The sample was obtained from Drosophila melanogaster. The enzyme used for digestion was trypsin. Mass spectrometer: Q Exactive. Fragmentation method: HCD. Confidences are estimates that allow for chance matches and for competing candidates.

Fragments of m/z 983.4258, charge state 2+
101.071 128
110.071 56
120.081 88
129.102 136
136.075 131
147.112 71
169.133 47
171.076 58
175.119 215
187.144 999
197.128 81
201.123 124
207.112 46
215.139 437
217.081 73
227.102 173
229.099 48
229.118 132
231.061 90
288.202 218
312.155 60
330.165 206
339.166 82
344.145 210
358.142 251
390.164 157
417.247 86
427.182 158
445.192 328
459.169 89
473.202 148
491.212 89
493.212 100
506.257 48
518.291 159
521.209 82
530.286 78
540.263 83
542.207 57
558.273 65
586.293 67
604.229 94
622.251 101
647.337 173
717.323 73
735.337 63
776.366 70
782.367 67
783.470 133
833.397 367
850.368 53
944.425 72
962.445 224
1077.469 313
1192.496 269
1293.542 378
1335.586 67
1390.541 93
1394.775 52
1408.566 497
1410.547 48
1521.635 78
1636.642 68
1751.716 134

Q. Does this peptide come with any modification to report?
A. No.

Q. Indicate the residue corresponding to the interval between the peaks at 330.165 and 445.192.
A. Taking the difference yields 115.027, in agreement with aspartate (D), residue mass 115.027.

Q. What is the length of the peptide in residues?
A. 17 residues in total.

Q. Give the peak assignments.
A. y1 (175.119), y2 (288.202), y3 (417.247), y4 (518.291), y5 (647.337), y7 (833.397), y8 (962.445), y9 (1077.469), y10 (1192.496), y11 (1293.542), y12 (1408.566), y13 (1521.635), y15 (1751.716), b2 (215.139), b3 (330.165), b4 (445.192), b5 (558.273), y8-H2O (944.425), y12-H2O (1390.541), b2-H2O (197.128), b3-H2O (312.155), b4-H2O (427.182), b5-H2O (540.263), a2 (187.144), internal LD-CO (201.123), internal DT (217.081), internal LD (229.118), internal DD (231.061), internal LDD (344.145), internal DDLD (459.169)

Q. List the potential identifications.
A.
1. TLDDLDTDDEGEETEIR (0.99)

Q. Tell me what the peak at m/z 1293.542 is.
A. The peak at m/z 1293.542 is y11: the last 11 residues (TDDEGEETEIR), charge 1+.

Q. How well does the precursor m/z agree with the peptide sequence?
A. Since the calculated m/z is 983.4240, the error works out to +1.8 ppm.

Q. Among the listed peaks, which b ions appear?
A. b2, b3, b4 and b5.

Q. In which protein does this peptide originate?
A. Probable ATP-dependent RNA helicase spindle-E (spn-E, Q9VF26), residues 80 to 96 (other genes whose proteins hold it: 1).